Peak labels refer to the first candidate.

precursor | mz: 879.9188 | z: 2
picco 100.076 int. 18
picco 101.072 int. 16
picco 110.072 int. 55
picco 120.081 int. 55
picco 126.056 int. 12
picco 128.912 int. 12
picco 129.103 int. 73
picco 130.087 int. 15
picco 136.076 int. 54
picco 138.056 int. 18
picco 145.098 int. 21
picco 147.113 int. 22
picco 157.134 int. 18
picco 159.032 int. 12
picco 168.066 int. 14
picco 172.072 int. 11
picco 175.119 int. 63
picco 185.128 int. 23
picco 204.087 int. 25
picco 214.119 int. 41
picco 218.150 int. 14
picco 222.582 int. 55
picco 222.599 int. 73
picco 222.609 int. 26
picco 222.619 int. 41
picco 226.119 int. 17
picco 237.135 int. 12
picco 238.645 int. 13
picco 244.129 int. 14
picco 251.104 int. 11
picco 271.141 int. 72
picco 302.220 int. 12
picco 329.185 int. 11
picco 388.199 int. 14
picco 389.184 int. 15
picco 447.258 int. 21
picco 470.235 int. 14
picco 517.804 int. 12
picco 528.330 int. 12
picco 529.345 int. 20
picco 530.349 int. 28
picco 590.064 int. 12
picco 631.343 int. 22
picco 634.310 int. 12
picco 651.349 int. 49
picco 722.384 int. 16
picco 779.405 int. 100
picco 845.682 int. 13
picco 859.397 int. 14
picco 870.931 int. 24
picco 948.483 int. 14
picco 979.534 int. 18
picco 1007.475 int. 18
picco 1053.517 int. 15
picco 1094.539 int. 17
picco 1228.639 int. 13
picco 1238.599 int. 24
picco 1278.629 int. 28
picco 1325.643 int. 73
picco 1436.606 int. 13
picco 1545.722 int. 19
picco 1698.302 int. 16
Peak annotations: 779.41 [y8] | 1325.64 [y14] | 129.10 [y1-H2O] | 271.14 [b3] | 120.08 [imm F] | 136.08 [imm Y] | 651.35 [y6] | 214.12 [b2] | 1238.60 [y13] | 147.11 [y1] | 447.26 [y4] | 1545.72 [y16] | 979.53 [y10] | 1094.54 [y11] | 101.07 [imm Q] | 722.38 [y7] | 130.09 [y1-NH3] | 218.15 [y2] | 329.19 [y3-NH3]
Potential peptides: {"VNGYSGSDTVGAGFTQAK": 0.99}
Molecular formula: C75H115N21O28 | Calculated mass: 1757.8220 Da | Source protein: Heat shock 70 kDa protein 12A (HSPA12A, O43301) | Observed mass: 1757.823 Da | Order taken from the database: V1-N2, G6-S7, T9-V10, G13-F14, T15-Q16

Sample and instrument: This one is from Homo sapiens. Sample conditions: material: kidney tissue; method: LC-MS/MS, Q Exactive HF. How were the ions fragmented? By HCD.